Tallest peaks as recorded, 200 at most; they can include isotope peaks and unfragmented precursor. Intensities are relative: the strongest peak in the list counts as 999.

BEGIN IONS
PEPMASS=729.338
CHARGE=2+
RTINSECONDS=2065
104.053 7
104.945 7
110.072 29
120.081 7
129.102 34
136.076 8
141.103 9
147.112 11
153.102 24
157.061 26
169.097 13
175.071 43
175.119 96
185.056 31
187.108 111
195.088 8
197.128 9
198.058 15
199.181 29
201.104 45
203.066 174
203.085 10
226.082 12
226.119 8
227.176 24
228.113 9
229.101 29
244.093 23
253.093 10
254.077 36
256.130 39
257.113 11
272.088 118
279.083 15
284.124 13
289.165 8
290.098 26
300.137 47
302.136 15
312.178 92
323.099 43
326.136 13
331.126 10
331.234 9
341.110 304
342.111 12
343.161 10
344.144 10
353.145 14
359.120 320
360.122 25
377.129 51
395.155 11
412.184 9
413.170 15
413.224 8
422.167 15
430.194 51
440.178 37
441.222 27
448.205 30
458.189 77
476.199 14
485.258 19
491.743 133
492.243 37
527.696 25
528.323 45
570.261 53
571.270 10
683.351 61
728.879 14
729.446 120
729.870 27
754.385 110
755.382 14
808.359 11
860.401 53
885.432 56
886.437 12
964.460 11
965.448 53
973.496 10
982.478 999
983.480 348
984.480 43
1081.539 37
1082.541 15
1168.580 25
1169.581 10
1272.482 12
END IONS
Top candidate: DSSSVPMAIEEHR
Confidence: 99%
Mods: none; Chemical formula: C59H96N18O23S; Intensity explained: 72%; Bond coverage: 11 of 12; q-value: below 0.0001; Taxon: Myxococcus xanthus; Observed mass: 1456.661 Da; Residues whose order the peaks leave open: D1-S2
Explained peaks:
175.119  y1+
312.178  y2+
441.222  y3+
570.261  y4+
683.351  y5+
754.385  y6+
885.432  y7+
982.478  y8+
491.743  y8++
1081.539  y9+
1168.580  y10+
203.066  b2+
290.098  b3+
377.129  b4+
476.199  b5+
964.460  y8-H2O+
965.448  y8-NH3+
185.056  b2-H2O+
272.088  b3-H2O+
359.120  b4-H2O+
458.189  b5-H2O+
175.071  a2+
448.205  a5+
169.097  int SV-H2O
187.108  int SV
197.128  int VP
201.104  int PM-CO
203.085  int MA
229.101  int PM
300.137  int PMA
413.224  int PMAI
104.053  M immonium
110.072  H immonium
360.122  b4-H2O+ M+1
492.243  y8++ M+1
755.382  y6+ M+1
886.437  y7+ M+1
983.480  y8+ M+1
984.480  y8+ M+2
1082.541  y9+ M+1
1169.581  y10+ M+1

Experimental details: Origin (species): Myxococcus xanthus DK 1622. Conditions of this sample: strain: DK1622 derivative. The proteins were cleaved with trypsin. Recorded on Q Exactive.